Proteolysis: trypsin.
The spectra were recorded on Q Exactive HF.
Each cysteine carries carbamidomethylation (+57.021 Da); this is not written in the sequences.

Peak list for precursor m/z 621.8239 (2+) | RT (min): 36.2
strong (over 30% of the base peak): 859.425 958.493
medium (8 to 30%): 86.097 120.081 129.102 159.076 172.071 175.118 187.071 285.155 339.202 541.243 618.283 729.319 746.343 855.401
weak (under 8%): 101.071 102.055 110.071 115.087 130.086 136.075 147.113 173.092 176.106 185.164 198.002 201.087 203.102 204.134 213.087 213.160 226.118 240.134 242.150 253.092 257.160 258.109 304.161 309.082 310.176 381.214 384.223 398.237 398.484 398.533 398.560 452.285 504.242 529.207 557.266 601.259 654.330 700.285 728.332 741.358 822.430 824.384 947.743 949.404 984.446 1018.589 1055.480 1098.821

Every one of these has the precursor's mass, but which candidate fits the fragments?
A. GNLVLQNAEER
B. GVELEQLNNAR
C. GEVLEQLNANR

Best fit: A
Matches among the b and y ions: 10 for A, 1 for B and 2 for C.

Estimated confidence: very strong, 99%
Fragment assignments: {"175.118": "y(1)", "304.161": "y(2)", "504.242": "y(4)", "618.283": "y(5)", "746.343": "y(6)", "859.425": "y(7)", "958.493": "y(8)", "172.071": "b(2)", "285.155": "b(3)", "384.223": "b(4)", "601.259": "y(5)-NH3", "728.332": "y(6)-H2O", "729.319": "y(6)-NH3", "257.160": "a(3)", "173.092": "internal AE-CO", "185.164": "internal LV-CO", "201.087": "internal AE", "213.160": "internal LV", "242.150": "internal LQ", "86.097": "imm L/I", "101.071": "imm Q", "102.055": "imm E"}
Looks chimeric with: DAAENSLCAYK, charge 2, m/z 621.28; its peaks: y(1) 147.113, b(2) 187.071, b(3) 258.109, y(2) 310.176, y(3) 381.214, y(4) 541.243, y(5) 654.330, y(6) 741.358, y(7) 855.401, y(8) 984.446, y(9) 1055.480